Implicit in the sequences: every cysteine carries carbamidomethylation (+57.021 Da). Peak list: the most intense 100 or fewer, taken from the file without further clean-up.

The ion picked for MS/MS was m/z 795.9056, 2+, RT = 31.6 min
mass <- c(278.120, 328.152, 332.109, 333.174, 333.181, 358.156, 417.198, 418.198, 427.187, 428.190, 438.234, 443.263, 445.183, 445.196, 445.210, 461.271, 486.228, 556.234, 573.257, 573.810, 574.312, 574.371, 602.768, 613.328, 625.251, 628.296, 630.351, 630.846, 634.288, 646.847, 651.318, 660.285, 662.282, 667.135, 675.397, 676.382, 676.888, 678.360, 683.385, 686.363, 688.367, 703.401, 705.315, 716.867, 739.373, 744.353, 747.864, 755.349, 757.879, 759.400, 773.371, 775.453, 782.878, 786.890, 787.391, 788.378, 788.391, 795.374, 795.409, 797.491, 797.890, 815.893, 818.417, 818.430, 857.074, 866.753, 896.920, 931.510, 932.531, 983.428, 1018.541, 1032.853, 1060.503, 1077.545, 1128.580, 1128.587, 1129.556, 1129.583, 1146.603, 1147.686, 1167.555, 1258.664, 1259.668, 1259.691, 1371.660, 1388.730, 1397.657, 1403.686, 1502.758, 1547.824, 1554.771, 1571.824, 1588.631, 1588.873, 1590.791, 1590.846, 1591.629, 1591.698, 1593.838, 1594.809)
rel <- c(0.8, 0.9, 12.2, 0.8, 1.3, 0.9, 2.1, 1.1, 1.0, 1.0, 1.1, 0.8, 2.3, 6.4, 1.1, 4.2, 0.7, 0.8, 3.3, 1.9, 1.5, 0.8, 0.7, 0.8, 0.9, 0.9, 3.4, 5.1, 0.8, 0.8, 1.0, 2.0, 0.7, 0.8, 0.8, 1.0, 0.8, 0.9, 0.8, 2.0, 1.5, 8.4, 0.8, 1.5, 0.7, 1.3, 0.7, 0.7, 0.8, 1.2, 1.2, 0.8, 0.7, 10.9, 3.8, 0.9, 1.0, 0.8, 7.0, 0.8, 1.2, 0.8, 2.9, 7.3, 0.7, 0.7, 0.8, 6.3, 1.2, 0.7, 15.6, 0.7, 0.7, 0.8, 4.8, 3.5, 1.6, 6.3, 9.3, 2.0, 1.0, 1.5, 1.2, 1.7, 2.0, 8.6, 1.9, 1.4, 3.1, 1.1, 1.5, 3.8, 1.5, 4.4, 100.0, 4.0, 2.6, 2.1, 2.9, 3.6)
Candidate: SN(deam)EIQSLDELKGEK (0.95)
Chemical formula: C66H111N17O28
Calculated monoisotopic mass: 1589.7784 Da
Mass error: +11.4 ppm
Bonds covered: 9 of 13
Precursor neutral mass: 1589.797 Da
Order not fixed by the main ion series: S1-N2, E9-L10, G12-K14
Interpreted peaks: b3 = 332.109; y3 = 333.181; a4 = 417.198; a4 13C = 418.198; b4-H2O = 427.187; y4-H2O = 443.263; b4 = 445.196; y4 = 461.271; b5-NH3 = 556.234; b5 = 573.257; y10(2+) = 573.810; y10(2+) 13C = 574.312; y11(2+) = 630.351; b6 = 660.285; y6-NH3 = 686.363; y6 = 703.401; b7-H2O = 755.349; b7 = 773.371; prec-H2O(2+) = 786.890; prec-H2O(2+) 13C = 787.391; y7 = 818.430; y8 = 931.510; y9 = 1018.541; y10-H2O = 1128.587; y10-NH3 = 1129.583; y10 = 1146.603; y11 = 1259.691; y12 = 1388.730; prec = 1590.791

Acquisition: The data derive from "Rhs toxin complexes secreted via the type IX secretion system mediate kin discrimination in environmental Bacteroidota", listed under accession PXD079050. Organism of origin: Chryseobacterium nematophagum. Recorded for this sample: material: culture supernatant (secreted proteins); time: overnight culture; extract: TCA precipitation. Digestion enzyme: trypsin. Mass spectrometer used: timsTOF HT.